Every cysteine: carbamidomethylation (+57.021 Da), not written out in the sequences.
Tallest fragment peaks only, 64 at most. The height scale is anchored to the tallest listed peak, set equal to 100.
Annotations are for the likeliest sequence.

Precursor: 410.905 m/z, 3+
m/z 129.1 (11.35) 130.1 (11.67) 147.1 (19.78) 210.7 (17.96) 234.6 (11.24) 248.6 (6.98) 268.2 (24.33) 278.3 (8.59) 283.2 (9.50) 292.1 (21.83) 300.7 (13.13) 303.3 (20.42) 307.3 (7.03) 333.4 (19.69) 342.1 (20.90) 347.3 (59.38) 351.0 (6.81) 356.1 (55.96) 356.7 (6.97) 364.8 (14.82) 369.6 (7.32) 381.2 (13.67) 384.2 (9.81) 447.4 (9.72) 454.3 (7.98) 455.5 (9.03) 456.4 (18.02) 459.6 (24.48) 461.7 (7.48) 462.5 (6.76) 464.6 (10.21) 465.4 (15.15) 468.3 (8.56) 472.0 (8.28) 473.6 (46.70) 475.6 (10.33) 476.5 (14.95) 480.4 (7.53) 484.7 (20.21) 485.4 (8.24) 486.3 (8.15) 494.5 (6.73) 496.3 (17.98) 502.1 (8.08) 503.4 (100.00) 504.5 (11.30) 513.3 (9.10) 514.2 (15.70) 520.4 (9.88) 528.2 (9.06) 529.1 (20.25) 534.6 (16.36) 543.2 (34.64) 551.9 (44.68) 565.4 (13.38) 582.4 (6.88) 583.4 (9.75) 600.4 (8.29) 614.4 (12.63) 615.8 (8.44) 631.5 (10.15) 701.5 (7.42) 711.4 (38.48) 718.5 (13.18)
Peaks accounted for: y1 147.1 | y3 303.3 | y5 503.4 | y6 631.5 | y7 718.5 | y9²⁺ 473.6 | y10²⁺ 551.9 | b4 513.3 | b5 600.4 | b5²⁺ 300.7 | b6²⁺ 364.8 | b10²⁺ 543.2 | y1-H2O 129.1 | y6-H2O²⁺ 307.3 | y7-NH3 701.5 | y7-H2O²⁺ 351.0 | b4-NH3 496.3 | b5-H2O 582.4 | y5 isotope 504.5
Likeliest peptide: KRPMSQISGVK, very high, 99%
Elemental formula: C52H95N17O15S
Calculated mass: 1229.6914 Da
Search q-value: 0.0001
Precursor neutral mass: 1229.693 Da

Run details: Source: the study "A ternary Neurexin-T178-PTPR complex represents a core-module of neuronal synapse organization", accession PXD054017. Organisms in this study: Mus musculus and Rattus norvegicus. The sample: material: brain membrane fraction; treatment: control IgG affinity purification; method: Orbitrap Elite, CID top10. Digestion enzyme: trypsin. Ion dissociation was performed by CID. Fragment masses are of low resolution, good to about 0.5 m/z.